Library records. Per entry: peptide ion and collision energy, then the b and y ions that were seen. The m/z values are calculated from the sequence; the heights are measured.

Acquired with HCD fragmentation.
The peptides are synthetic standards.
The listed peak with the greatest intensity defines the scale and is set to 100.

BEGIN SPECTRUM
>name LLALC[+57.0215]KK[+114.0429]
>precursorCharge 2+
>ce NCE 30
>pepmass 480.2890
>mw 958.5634
- 227.175, 42.0 = b2
- 261.156, 8.0 = y1
- 298.213, 14.0 = b3
- 331.686, 3.0 = y4++
- 367.205, 4.0 = y5++
- 389.251, 18.0 = y2
- 423.747, 4.0 = y6++
- 549.281, 37.0 = y3
- 662.365, 30.0 = y4
- 733.403, 100.0 = y5
- 846.487, 15.0 = y6
END SPECTRUM

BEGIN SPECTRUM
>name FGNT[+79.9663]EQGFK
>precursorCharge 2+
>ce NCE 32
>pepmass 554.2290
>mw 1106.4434
- 147.113, 67.0 = y1
- 205.097, 92.0 = b2
- 294.181, 27.0 = y2
- 319.140, 36.0 = b3
- 351.203, 80.0 = y3
- 452.184, 5.0 = y7++
- 479.261, 63.0 = y4
- 480.695, 9.0 = y8++
- 608.304, 76.0 = y5
- 814.277, 4.0 = b7
- 903.361, 21.0 = y7
- 960.382, 100.0 = y8
END SPECTRUM

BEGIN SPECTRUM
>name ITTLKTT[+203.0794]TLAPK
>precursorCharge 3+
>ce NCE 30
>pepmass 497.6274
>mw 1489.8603
- 147.113, 8.0 = y1
- 215.139, 26.0 = b2
- 244.166, 100.0 = y2
- 315.203, 15.0 = y3
- 316.187, 8.0 = b3
- 417.234, 2.0 = y6++
- 428.287, 3.0 = y4
- 429.271, 5.0 = b4
- 529.334, 7.0 = y5
- 531.806, 1.0 = y8++
- 588.348, 31.0 = y9++
- 638.872, 2.0 = y10++
- 658.413, 4.0 = b6
- 689.395, 4.0 = y11++
- 934.509, 2.0 = y7
- 1175.688, 7.0 = y9
END SPECTRUM

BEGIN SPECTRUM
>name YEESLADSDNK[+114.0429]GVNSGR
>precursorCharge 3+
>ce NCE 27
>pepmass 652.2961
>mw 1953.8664
- 175.119, 4.0 = y1
- 232.140, 9.0 = y2
- 293.113, 90.0 = b2
- 319.172, 17.0 = y3
- 416.225, 8.0 = y7++
- 422.156, 19.0 = b3
- 433.215, 54.0 = y4
- 473.247, 11.0 = y8++
- 509.188, 11.0 = b4
- 530.760, 6.0 = y9++
- 532.284, 14.0 = y5
- 574.276, 23.0 = y10++
- 589.305, 100.0 = y6
- 622.272, 6.0 = b5
- 631.790, 27.0 = y11++
- 667.308, 63.0 = y12++
- 693.309, 3.0 = b6
- 723.850, 31.0 = y13++
- 767.366, 53.0 = y14++
- 808.336, 3.0 = b7
- 831.443, 14.0 = y7
- 831.888, 89.0 = y15++
- 895.368, 1.0 = b8
- 896.409, 24.0 = y16++
- 945.486, 14.0 = y8
- 1010.395, 1.0 = b9
- 1060.513, 9.0 = y9
- 1124.438, 2.0 = b10
- 1147.545, 16.0 = y10
- 1262.572, 18.0 = y11
- 1333.609, 10.0 = y12
END SPECTRUM

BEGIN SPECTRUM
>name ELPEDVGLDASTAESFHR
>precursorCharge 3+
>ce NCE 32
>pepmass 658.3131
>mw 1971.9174
- 156.593, 2.0 = y2++
- 175.119, 34.0 = y1
- 230.127, 2.0 = y3++
- 243.134, 32.0 = b2
- 273.643, 8.0 = y4++
- 312.178, 25.0 = y2
- 338.164, 8.0 = y5++
- 340.187, 4.0 = b3
- 373.683, 17.0 = y6++
- 424.206, 23.0 = y7++
- 459.246, 26.0 = y3
- 467.723, 18.0 = y8++
- 469.229, 2.0 = b4
- 503.241, 17.0 = y9++
- 546.278, 82.0 = y4
- 560.755, 14.0 = y10++
- 617.297, 9.0 = y11++
- 645.807, 53.0 = y12++
- 675.321, 95.0 = y5
- 683.325, 3.0 = b6
- 695.341, 20.0 = y13++
- 740.346, 1.0 = b7
- 746.358, 100.0 = y6
- 752.855, 32.0 = y14++
- 817.376, 21.0 = y15++
- 847.406, 64.0 = y7
- 865.903, 70.0 = y16++
- 922.445, 1.0 = y17++
- 934.438, 63.0 = y8
- 968.457, 4.0 = b9
- 1005.475, 42.0 = y9
- 1120.502, 54.0 = y10
- 1233.586, 9.0 = y11
- 1290.607, 39.0 = y12
- 1389.676, 7.0 = y13
- 1504.703, 6.0 = y14
- 1633.745, 1.0 = y15
END SPECTRUM

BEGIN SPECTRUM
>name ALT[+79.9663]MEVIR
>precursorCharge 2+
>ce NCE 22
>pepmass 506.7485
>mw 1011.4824
- 175.119, 24.0 = y1
- 185.128, 61.0 = b2
- 288.203, 20.0 = y2
- 366.142, 26.0 = b3
- 387.271, 24.0 = y3
- 471.230, 29.0 = y7++
- 516.314, 65.0 = y4
- 647.354, 51.0 = y5
- 828.369, 100.0 = y6
END SPECTRUM

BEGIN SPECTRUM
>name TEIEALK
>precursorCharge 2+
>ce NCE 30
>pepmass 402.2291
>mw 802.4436
- 147.113, 27.0 = y1
- 231.098, 54.0 = b2
- 260.197, 22.0 = y2
- 287.184, 1.0 = y5++
- 331.234, 38.0 = y3
- 344.182, 2.0 = b3
- 460.277, 36.0 = y4
- 473.224, 1.0 = b4
- 573.361, 100.0 = y5
- 702.403, 29.0 = y6
END SPECTRUM

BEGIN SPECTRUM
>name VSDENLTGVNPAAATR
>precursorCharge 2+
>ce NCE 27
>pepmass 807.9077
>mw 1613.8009
- 175.119, 4.0 = y1
- 276.167, 7.0 = y2
- 302.135, 5.0 = b3
- 347.204, 12.0 = y3
- 418.241, 11.0 = y4
- 431.177, 5.0 = b4
- 545.220, 10.0 = b5
- 586.331, 45.0 = y6
- 658.304, 13.0 = b6
- 700.374, 55.0 = y7
- 759.352, 8.0 = b7
- 799.442, 25.0 = y8
- 856.464, 71.0 = y9
- 957.511, 100.0 = y10
- 1029.485, 6.0 = b10
- 1070.595, 19.0 = y11
- 1184.638, 15.0 = y12
END SPECTRUM

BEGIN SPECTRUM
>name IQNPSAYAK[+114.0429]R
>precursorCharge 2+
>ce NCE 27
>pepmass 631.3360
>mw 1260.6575
- 175.119, 4.0 = y1
- 242.150, 48.0 = b2
- 356.193, 24.0 = b3
- 417.257, 2.0 = y2
- 453.743, 14.0 = y7++
- 488.294, 6.0 = y3
- 510.765, 18.0 = y8++
- 574.794, 6.0 = y9++
- 651.357, 12.0 = y4
- 722.394, 9.0 = y5
- 809.426, 9.0 = y6
- 906.479, 100.0 = y7
- 1020.522, 80.0 = y8
- 1148.581, 2.0 = y9
END SPECTRUM

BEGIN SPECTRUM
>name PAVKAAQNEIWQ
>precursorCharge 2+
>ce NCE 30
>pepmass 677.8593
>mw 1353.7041
- 147.076, 50.0 = y1
- 169.097, 12.0 = b2
- 268.166, 12.0 = b3
- 333.156, 100.0 = y2
- 390.722, 2.0 = b8++
- 396.261, 8.0 = b4
- 446.240, 6.0 = y3
- 455.243, 43.0 = b9++
- 467.298, 8.0 = b5
- 511.785, 10.0 = b10++
- 538.335, 10.0 = b6
- 604.825, 9.0 = b11++
- 666.393, 11.0 = b7
- 780.436, 6.0 = b8
- 909.479, 31.0 = b9
- 1022.563, 59.0 = b10
- 1087.553, 2.0 = y9
- 1186.621, 1.0 = y10
- 1208.642, 10.0 = b11
END SPECTRUM

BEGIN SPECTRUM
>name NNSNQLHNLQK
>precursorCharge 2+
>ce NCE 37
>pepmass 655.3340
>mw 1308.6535
- 147.113, 53.0 = y1
- 229.093, 100.0 = b2
- 275.171, 26.0 = y2
- 316.125, 21.0 = b3
- 388.255, 28.0 = y3
- 430.168, 13.0 = b4
- 497.775, 3.0 = y8++
- 502.298, 71.0 = y4
- 541.291, 9.0 = y9++
- 558.227, 15.0 = b5
- 639.357, 99.0 = y5
- 671.311, 7.0 = b6
- 752.441, 45.0 = y6
- 808.370, 16.0 = b7
- 880.500, 12.0 = y7
- 922.413, 16.0 = b8
- 994.543, 19.0 = y8
- 1035.497, 18.0 = b9
- 1081.575, 26.0 = y9
END SPECTRUM

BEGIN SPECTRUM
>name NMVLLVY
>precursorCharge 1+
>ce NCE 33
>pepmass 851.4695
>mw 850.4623
- 182.081, 1.0 = y1
- 246.091, 46.0 = b2
- 281.150, 7.0 = y2
- 345.159, 100.0 = b3
- 458.243, 49.0 = b4
- 571.327, 15.0 = b5
- 670.396, 3.0 = b6
END SPECTRUM